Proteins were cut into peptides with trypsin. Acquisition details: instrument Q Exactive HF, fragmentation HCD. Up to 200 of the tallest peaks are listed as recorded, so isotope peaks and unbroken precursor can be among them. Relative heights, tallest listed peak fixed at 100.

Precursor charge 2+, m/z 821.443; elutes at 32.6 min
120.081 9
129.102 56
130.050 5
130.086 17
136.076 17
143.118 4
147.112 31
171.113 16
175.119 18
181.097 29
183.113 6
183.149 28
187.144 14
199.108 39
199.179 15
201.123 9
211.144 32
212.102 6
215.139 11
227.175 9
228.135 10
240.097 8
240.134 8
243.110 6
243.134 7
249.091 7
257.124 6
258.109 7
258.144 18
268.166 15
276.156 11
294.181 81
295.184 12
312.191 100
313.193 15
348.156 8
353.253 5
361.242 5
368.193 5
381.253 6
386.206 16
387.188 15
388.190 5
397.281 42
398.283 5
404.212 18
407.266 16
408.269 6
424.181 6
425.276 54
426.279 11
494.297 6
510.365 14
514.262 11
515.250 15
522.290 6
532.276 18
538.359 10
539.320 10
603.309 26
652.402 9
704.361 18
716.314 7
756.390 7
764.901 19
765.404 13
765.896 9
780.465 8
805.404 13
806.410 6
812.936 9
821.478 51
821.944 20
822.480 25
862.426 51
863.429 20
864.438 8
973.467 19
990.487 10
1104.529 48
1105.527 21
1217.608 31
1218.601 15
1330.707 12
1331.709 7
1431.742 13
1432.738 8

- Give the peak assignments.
  y1 +K 147.112
y2 +E 276.156
y3 +Q 404.212
y4 +Q 532.276
y5 +A 603.309
y6 +T 704.361
y7 +T 805.404
y8 +G 862.426
y9 +Q 990.487
y10 +N 1104.529
y11 +L 1217.608
y12 +L 1330.707
y13 +T 1431.742
y14^2 +P 764.901
b2 +IP 211.144
b3 +T 312.191
b4 +L 425.276
b5 +L 538.359
b6 +N 652.402
b7 +Q 780.465
y1-H2O 129.102
y1-NH3 130.086
y2-H2O 258.144
y3-H2O 386.206
y3-NH3 387.188
y4-H2O 514.262
y4-NH3 515.250
y9-NH3 973.467
y14-NH3^2 756.390
b3-H2O 294.181
b4-H2O 407.266
a2 183.149
a4 397.281
a5 510.365
parent-NH3^2 812.936
int(PT-CO) 171.113
int(PT-H2O) 181.097
int(TL-CO) 187.144
int(PT) 199.108
int(LL-CO) 199.179
int(TL) 215.139
int(LL) 227.175
int(LN) 228.135
int(QE-H2O) 240.097
int(NQ) 243.110
int(QQ) 257.124
int(QE) 258.109
int(PTLLN) 539.320
b3-H2O iso1 295.184
b3 iso1 313.193
y3-NH3 iso1 388.190
a4 iso1 398.283
b4-H2O iso1 408.269
b4 iso1 426.279
y14^2 iso1 765.404
y7 iso1 806.410
y8 iso1 863.429
y8 iso2 864.438
y10 iso1 1105.527
y11 iso1 1218.601
y12 iso1 1331.709
y13 iso1 1432.738

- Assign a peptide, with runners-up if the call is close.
  IPTLLNQGTTAQQEK [0.99]

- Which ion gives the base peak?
  Assignment for m/z 312.191: b3, i.e. the first 3 residues (IPT), charge 1+.

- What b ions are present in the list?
  b2, b3, b4, b5, b6 and b7.

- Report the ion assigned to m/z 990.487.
  The identity of the m/z 990.487 peak is y9: the last 9 residues (QGTTAQQEK), charge 1+.

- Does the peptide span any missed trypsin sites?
  Missed cleavages: none.